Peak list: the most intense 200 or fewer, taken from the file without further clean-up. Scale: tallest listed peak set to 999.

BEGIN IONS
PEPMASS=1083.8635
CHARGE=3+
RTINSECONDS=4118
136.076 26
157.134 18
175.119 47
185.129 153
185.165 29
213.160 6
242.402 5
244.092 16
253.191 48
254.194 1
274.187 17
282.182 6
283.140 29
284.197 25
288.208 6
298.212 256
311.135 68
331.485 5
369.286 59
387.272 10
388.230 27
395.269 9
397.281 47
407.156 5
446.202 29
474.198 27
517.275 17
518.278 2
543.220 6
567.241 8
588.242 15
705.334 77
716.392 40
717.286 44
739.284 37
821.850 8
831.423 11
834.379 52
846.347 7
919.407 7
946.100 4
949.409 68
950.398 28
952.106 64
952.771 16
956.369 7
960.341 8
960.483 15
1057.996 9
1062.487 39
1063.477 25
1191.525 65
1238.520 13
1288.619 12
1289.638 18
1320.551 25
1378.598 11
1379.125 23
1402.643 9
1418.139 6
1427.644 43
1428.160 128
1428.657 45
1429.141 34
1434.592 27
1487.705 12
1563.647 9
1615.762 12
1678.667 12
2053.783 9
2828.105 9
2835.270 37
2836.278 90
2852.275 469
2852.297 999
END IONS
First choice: IALVPPNEEGDQKQDQAQSQIEDEAEVLR (prob. 0.90)
Chemical formula: C136H221N39O53
Calculated monoisotopic mass: 3248.5797 Da
Explained intensity: 23%
Bond coverage: 11 of 28
Protein's organism: Drosophila melanogaster
Stretches of unproven order: I1-A2, P5-D15, A17-Q18, S19-E22, E24-E26
Explained peaks: 157.134 is a_2; 175.119 is y_1; 185.129 is b_2; 284.197 is internal-ALV; 288.208 is y_2; 298.212 is b_3; 369.286 is a_4; 387.272 is y_3; 397.281 is b_4; 567.241 is internal-PPNEE; 716.392 is y_6; 831.423 is y_7; 1288.619 is y_11; 1418.139 is y_25-18^2; 1487.705 is y_13; 1615.762 is y_14; 2835.270 is y_25-18; 2836.278 is y_25-17
Probably mixed in: QGAAYNENEELDEGMENVR, charge 2, m/z 1084.46; its peaks: 274.187 is y_2; 388.230 is y_3; 517.275 is y_4; 705.334 is y_6; 834.379 is y_7; 949.409 is y_8; 1062.487 is y_9; 1191.525 is y_10

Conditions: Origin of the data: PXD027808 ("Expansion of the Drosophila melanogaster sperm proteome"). This sample is of Drosophila melanogaster origin. Cleaved with trypsin. Instrument for these spectra: Q Exactive.